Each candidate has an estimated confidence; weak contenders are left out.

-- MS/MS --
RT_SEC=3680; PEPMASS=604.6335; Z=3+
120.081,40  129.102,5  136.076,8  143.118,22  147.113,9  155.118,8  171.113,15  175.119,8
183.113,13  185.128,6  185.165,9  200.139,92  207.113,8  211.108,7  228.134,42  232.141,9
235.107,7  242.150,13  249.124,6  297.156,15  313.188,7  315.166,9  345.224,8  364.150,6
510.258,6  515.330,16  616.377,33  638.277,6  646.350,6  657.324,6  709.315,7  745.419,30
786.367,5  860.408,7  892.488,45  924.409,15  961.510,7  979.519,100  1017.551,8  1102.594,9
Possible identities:
  AVAAVFDTISQAM[Oxidation]ASGEK (probable)
PTMs: oxidation on M13 | Calculated monoisotopic mass: 1810.8771 Da | Explained intensity: 24% | Backbone bonds with an ion: 7 of 17 | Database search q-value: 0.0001 | Source protein: Integration host factor subunit alpha (GQ588_01185, A0A857DEZ4) | Neutral mass: 1810.879 Da | Residues whose order the peaks leave open: A1-V2, V5-I9, S10-Q11, M13-E17
Peak annotations: 120.081 = F immonium | 129.102 = y1-H2O+ | 143.118 = a2+ | 147.113 = y1+ | 171.113 = b2+ | 242.150 = b3+ | 313.188 = b4+ | 315.166 = y3-H2O+ | 364.150 = int(FDT) | 638.277 = y6+ | 709.315 = y7+ | 860.408 = y9-CH4SO+ | 924.409 = y9+
Further peaks fit a co-eluting peptide: NLSFETGIIGR, 2+, precursor 603.83. Ions: 175.119 = y1+ | 228.134 = b2+ | 232.141 = y2+ | 345.224 = y3+ | 515.330 = y5+ | 616.377 = y6+ | 745.419 = y7+ | 892.488 = y8+ | 979.519 = y9+

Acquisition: The sample was sourced from Dehalobacter restrictus. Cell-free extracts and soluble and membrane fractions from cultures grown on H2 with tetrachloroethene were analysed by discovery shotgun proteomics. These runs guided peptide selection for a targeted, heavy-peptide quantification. Cleavage enzyme: trypsin. Instrument: Orbitrap Exploris 480, HCD.